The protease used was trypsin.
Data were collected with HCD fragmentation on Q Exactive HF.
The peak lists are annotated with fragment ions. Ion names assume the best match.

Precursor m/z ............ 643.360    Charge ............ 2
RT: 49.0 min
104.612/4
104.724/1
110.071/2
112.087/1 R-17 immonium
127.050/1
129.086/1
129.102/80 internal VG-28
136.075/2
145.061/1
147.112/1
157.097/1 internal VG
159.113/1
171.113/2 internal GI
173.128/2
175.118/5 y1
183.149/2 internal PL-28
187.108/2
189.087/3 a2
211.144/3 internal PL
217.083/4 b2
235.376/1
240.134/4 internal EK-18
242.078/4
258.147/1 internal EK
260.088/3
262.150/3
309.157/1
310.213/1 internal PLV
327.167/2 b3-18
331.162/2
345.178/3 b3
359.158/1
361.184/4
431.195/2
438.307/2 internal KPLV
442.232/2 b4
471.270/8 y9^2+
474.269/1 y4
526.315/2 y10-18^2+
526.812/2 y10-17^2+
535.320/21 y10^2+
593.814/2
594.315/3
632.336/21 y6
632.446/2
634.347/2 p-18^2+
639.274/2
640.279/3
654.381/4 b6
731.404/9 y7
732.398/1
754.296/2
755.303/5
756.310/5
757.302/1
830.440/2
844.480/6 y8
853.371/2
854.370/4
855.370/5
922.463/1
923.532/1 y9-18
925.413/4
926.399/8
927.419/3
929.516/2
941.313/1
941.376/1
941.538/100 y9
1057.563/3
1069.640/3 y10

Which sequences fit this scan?
SEKPLVGTGIER
Estimated probability: 99%

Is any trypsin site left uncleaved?
It has none.

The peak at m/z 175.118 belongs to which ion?
m/z 175.118 is y1: the last residue (R), charge 1+.

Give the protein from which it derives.
DNA-directed RNA polymerase subunit beta (rpoB, A0A2T3GWF5, Shewanella algae), residues 696 to 707; it is shared, with other genes numbering 1.

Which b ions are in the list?
b2, b3, b4 and b6.